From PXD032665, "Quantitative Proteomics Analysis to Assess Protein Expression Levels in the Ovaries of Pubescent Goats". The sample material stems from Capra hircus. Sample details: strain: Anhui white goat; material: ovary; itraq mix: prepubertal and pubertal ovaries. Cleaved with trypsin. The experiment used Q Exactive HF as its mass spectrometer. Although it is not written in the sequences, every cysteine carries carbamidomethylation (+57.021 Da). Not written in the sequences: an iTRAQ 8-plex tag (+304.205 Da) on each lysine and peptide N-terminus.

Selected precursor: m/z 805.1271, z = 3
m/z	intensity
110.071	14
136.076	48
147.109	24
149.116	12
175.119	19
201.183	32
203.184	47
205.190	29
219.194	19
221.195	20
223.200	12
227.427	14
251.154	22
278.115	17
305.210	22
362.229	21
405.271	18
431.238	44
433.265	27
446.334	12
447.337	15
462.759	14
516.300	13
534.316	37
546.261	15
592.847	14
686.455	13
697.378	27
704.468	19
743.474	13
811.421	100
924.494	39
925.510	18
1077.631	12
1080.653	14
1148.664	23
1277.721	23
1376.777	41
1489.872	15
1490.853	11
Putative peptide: GATYNIIVEAVKDQQR
How sure: firm
Modifications: only the fixed ones
Molecular formula: C92[13C]14H177N29[15N]2O32
Calculated mass: 2412.3586 Da
Precursor mass error: +0.3 ppm
Explained intensity: 59%
Bonds covered: 13 of 15
From protein: Fibronectin (FN1, A0A8C2PDG4)
Residues: 2295-2310
Observed mass: 2412.359 Da
Order not shown by the fragments: V11-K12
Marked peaks:
175.119  y1
431.238  y3
546.261  y4
1077.631  y6
1148.664  y7
1277.721  y8
1376.777  y9
1489.872  y10
362.229  b1
433.265  b2
534.316  b3
697.378  b4
811.421  b5
924.494  b6
516.300  b3-18
405.271  a2
278.115  internal YN
136.076  immonium Y
305.210  tag ion